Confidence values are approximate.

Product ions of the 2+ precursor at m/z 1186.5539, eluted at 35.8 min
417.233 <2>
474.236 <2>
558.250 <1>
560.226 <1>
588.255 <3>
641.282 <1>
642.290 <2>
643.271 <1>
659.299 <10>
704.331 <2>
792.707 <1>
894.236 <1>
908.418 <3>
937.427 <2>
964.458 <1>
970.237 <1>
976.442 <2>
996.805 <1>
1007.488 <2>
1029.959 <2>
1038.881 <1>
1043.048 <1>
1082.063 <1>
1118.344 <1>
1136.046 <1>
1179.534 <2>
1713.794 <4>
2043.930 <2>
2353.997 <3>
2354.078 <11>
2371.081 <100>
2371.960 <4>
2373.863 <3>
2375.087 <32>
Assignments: 474.236: y5; 704.331: y7 +ET; 908.418: y9 +GF; 1007.488: y10 +V; 1713.794: y16; 588.255: b6; 659.299: b7 +A; 976.442: b10 +PGY; 641.282: b7-H2O
Candidates, best first:
- TSDVNAAPGYQNFVGFETGANGR - 90%
Modifications: none | Calculated monoisotopic mass: 2371.0829 Da | Error: +4.4 ppm | Intensity explained: 13% | Bonds covered: 7 of 22 | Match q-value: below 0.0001 | Protein: Colicin I receptor (cirA, P17315) | Measured neutral mass: 2371.093 Da | Order not shown by the fragments: T1-A6, P8-Y10, Q11-F13, G15-F16, E17-T18, G19-R23

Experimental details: Species in the dataset: Saccharomyces cerevisiae and Escherichia coli str. K-12 substr. W3110. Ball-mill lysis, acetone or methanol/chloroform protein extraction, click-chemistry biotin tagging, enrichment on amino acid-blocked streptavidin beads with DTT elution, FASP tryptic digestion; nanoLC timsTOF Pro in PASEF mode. Recorded for this sample: extract: newly synthesised protein eluate (amino acid-blocked streptavidin beads). Cleaved with trypsin. Mass spectrometer used: Bruker Daltonics timsTOF series.